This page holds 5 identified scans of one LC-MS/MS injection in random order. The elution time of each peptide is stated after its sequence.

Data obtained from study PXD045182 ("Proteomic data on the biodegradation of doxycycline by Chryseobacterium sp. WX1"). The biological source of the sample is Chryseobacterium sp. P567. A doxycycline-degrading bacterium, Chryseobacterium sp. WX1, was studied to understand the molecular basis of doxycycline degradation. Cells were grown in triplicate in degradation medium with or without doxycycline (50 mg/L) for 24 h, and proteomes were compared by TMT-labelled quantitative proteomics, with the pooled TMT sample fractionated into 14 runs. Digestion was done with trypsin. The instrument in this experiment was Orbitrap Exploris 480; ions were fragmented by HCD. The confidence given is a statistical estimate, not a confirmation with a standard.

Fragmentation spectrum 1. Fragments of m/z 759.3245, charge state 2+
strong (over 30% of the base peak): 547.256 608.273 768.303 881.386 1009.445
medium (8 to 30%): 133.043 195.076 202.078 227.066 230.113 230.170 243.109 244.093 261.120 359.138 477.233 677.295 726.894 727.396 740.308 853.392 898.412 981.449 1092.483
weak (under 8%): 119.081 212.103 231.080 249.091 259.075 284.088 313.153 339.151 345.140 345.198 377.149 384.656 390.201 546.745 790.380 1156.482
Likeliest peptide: [TMT6plex]-C[Carbamidomethyl]SMC[Carbamidomethyl]IQM[Oxidation]TQN
Match confidence: very strong
Also possible: none
Fragment assignments: 261.120 = y2, 390.201 = b1, 477.233 = b2, 608.273 = b3, 768.303 = b4, 881.386 = b5, 1009.445 = b6, 1156.482 = b7, 243.109 = y2-18, 244.093 = y2-17, 345.140 = y3-17, 1092.483 = b7-64, 740.308 = a4, 853.392 = a5, 981.449 = a6, 212.103 = TQ-18 internal, 230.113 = TQ internal, 231.080 = M[Oxidation]T-18 internal, 249.091 = M[Oxidation]T internal, 359.138 = QM[Oxidation]T-18 internal, 377.149 = QM[Oxidation]T internal, 133.043 = C(cam) immonium, 230.170 = cleaved tag
Eluted at 19.8 min

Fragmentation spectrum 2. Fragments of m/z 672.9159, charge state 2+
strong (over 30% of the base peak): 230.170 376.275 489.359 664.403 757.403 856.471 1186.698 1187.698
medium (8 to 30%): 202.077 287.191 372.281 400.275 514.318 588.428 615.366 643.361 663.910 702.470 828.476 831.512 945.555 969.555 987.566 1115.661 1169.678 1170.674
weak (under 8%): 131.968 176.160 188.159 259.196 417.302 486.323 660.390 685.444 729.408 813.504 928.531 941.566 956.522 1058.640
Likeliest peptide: [TMT6plex]-GINQ[Deamidated]NVLK[TMT6plex]
Match confidence: very strong
Also possible: none
Fragment assignments: 376.275 = y1, 489.359 = y2, 588.428 = y3, 702.470 = y4, 831.512 = y5, 945.555 = y6, 1058.640 = y7, 287.191 = b1, 400.275 = b2, 514.318 = b3, 643.361 = b4, 757.403 = b5, 856.471 = b6, 969.555 = b7, 685.444 = y4-17, 928.531 = y6-17, 259.196 = a1, 372.281 = a2, 486.323 = a3, 615.366 = a4, 729.408 = a5, 828.476 = a6, 941.566 = a7, 663.910 = precursor-18^2, 664.403 = precursor-17^2, 230.170 = cleaved tag
Eluted at 27.5 min

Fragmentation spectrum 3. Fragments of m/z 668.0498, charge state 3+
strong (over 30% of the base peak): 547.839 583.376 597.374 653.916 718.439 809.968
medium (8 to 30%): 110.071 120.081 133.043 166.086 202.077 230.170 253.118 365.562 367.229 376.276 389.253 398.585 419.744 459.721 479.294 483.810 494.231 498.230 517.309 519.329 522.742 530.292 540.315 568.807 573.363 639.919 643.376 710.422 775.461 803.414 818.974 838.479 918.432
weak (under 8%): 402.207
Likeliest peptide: [TMT6plex]-K[TMT6plex]LEHAGVIENSISF
Match confidence: very strong
Also possible: none
Fragment assignments: 166.086 = y1, 253.118 = y2, 483.810 = b4^2, 519.329 = b5^2, 547.839 = b6^2, 597.374 = b7^2, 653.916 = b8^2, 718.439 = b9^2, 775.461 = b10^2, 818.974 = b11^2, 809.968 = b11-18^2, 110.071 = H immonium, 120.081 = F immonium, 230.170 = cleaved tag
Eluted at 32.6 min

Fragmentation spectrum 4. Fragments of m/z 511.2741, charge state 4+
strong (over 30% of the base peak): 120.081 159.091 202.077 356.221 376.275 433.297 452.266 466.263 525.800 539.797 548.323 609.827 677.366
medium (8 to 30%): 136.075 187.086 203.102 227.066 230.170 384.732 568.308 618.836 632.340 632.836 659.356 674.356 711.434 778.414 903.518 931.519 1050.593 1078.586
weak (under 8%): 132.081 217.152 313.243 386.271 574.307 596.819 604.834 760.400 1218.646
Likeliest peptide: [TMT6plex]-RPLN[Deamidated]GYFWTEDGK[TMT6plex]
Match confidence: strong
Also possible: none
Fragment assignments: 376.275 = y1, 433.297 = y2, 217.152 = y2^2, 548.323 = y3, 677.366 = y4, 778.414 = y5, 386.271 = b1, 711.434 = b4, 356.221 = b4^2, 384.732 = b5^2, 931.519 = b6, 466.263 = b6^2, 1078.586 = b7, 539.797 = b7^2, 632.836 = b8^2, 659.356 = y4-18, 760.400 = y5-18, 674.356 = b9-18^2, 903.518 = a6, 1050.593 = a7, 120.081 = F immonium, 136.075 = Y immonium, 159.091 = W immonium, 230.170 = cleaved tag
Eluted at 34.2 min

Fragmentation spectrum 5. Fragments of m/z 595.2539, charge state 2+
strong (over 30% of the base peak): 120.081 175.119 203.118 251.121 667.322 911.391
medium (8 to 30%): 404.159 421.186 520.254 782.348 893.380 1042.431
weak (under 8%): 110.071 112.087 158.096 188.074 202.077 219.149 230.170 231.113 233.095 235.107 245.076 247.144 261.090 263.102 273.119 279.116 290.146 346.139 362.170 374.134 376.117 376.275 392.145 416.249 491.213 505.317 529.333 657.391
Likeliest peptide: FMEDFVMDR
Match confidence: very strong
Also possible: none
Fragment assignments: 175.119 = y1, 290.146 = y2, 421.186 = y3, 520.254 = y4, 667.322 = y5, 782.348 = y6, 911.391 = y7, 1042.431 = y8, 279.116 = b2, 273.119 = y2-17, 404.159 = y3-17, 893.380 = y7-18, 251.121 = a2, 219.149 = FV-28 internal, 233.095 = ME-28 internal, 235.107 = DF-28 internal, 245.076 = ED internal, 247.144 = FV internal, 261.090 = ME internal, 263.102 = DF internal, 362.170 = DFV internal, 374.134 = EDF-18 internal, 376.117 = MED internal, 392.145 = EDF internal, 491.213 = EDFV internal, 112.087 = R-17 immonium, 120.081 = F immonium
Eluted at 31.1 min